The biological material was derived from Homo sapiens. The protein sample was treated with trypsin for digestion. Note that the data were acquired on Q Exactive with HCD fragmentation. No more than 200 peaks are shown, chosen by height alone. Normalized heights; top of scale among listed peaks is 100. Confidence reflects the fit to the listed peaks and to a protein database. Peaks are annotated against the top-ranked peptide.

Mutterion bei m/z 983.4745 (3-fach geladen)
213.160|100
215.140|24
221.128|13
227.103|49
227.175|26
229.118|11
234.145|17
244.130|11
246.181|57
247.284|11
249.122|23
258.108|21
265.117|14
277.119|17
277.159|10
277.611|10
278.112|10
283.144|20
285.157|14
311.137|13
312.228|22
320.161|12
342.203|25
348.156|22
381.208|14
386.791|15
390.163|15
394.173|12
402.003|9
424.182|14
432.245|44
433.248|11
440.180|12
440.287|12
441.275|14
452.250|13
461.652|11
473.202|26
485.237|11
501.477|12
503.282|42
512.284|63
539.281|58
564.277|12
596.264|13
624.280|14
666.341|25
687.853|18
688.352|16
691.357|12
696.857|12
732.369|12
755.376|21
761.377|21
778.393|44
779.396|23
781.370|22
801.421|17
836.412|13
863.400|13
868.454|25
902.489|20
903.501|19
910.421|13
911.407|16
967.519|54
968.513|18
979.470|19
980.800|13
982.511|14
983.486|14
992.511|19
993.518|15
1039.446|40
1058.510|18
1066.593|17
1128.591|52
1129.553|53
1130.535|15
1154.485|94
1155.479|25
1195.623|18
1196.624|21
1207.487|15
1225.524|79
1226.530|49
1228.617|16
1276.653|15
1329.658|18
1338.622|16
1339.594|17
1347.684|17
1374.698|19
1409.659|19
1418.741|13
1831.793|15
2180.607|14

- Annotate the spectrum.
  y2 at 246.181 | y4 at 432.245 | y5 at 503.282 | y6 at 666.341 | y7 at 781.370 | y8 at 910.421 | y9 at 1039.446 | y10 at 1154.485 | y11 at 1225.524 | y12 at 1338.622 | y13 at 1409.659 | b2 at 213.160 | b3 at 342.203 | b4 at 441.275 | b8 at 902.489 | b10 at 1128.591 | b12 2+ at 696.857 | b12-H2O at 1374.698 | b12-H2O 2+ at 687.853 | b13-H2O 2+ at 761.377 | internal AGE at 258.108 | internal TFA at 320.161 | internal PEY at 390.163 | internal TFAI at 433.248 | b12-H2O 2+ isotope at 688.352 | y10 isotope at 1155.479 | y11 isotope at 1226.530

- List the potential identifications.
  VLEVAKDFPEYTFAIADEEDYAGEVK
Probability: 99%

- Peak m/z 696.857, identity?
  m/z 696.857 corresponds to b12 2+, i.e. the first 12 residues (VLEVAKDFPEYT), charge 2+.